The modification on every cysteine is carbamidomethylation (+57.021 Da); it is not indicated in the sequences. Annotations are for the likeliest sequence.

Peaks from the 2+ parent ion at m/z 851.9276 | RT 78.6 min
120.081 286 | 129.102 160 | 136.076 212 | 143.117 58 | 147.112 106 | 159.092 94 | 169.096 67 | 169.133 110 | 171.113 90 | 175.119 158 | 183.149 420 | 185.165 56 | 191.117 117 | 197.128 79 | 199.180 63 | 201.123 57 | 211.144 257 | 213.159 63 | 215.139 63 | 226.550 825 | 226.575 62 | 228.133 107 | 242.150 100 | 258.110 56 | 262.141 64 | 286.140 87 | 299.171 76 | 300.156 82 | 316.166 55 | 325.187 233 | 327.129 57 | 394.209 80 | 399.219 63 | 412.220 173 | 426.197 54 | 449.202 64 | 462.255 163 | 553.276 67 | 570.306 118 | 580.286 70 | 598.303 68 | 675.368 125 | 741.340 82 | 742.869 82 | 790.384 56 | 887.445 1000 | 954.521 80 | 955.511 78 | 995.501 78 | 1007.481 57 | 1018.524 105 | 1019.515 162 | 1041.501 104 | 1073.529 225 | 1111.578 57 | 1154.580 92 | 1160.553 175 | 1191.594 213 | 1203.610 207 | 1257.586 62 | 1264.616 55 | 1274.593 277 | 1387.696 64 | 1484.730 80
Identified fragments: 120.081 [F immonium], 129.102 [y1-18], 147.112 [y1], 159.092 [W immonium], 191.117 [a2], 262.141 [y2], 316.166 [b3], 325.187 [internal PLN], 327.129 [internal PDN], 412.220 [internal PLNS], 426.197 [internal PDNV], 462.255 [y4], 675.368 [y6], 742.869 [y13^2], 790.384 [y7], 887.445 [y8], 1073.529 [y9], 1160.553 [y10], 1257.586 [y11-17], 1274.593 [y11], 1387.696 [y12], 1484.730 [y13]
First choice: FAPLNSWPDNVSLDK [0.70]; or FAPINSWPDNVSLDK [0.30]
The I/L forms fit the peaks equally well.
Precursor neutral mass: 1701.841 Da

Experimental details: Proteins run on SDS-PAGE (short or long migration), excised from a single band, with or without cysteine reduction/alkylation, trypsin digestion; Orbitrap Exploris 480 data-dependent acquisition. Conditions of this sample: material: tomb wall material. Proteins were digested with trypsin. Spectrometer: Orbitrap Exploris 480.